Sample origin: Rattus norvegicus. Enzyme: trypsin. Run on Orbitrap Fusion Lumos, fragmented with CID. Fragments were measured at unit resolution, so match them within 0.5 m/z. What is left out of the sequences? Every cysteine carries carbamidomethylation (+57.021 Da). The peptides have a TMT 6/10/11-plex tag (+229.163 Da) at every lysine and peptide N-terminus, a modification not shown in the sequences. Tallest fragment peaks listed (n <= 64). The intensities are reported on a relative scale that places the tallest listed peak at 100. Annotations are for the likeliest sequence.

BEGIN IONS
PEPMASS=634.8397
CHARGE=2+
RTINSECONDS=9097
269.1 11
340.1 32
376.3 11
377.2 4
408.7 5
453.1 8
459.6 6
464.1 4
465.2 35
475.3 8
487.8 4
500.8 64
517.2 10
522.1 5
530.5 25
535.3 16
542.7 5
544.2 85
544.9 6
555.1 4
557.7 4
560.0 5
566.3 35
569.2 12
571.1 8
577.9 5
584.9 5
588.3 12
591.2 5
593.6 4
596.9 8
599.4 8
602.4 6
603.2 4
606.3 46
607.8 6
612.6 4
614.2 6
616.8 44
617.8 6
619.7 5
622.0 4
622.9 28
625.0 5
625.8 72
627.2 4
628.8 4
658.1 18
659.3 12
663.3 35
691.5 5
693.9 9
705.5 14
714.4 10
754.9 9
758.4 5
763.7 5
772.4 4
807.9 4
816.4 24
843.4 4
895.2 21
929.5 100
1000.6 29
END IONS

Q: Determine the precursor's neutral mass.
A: 1267.665 Da = 2 × (m/z − 1.00728).

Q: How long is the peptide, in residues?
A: Residue count: 9.

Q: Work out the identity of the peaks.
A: y_2 +SY = 269.1; y_3 +A = 340.1; y_4 +I = 453.1; y_5 +L = 566.3; y_6 +P = 663.3; b_1 +M[Oxidation] = 377.2; b_3 +TQ = 606.3; b_5 +PL = 816.4; b_6 +I = 929.5; b_7 +A = 1000.6; b_3-H2O = 588.3; precursor-H2O^2 = 625.8

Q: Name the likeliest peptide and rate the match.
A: {"M[Oxidation]TQPLIASY": "99%"}

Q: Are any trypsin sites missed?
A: No, none.

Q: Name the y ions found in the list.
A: y2, y3, y4, y5 and y6.

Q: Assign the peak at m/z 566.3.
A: m/z 566.3, ion y_5, the last 5 residues (LIASY), charge 1+.

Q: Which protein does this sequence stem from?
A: 11-beta-hydroxysteroid dehydrogenase 1 (Hsd11b1, P16232), residues 171 to 179; the same sequence is also encoded elsewhere (other genes: 1).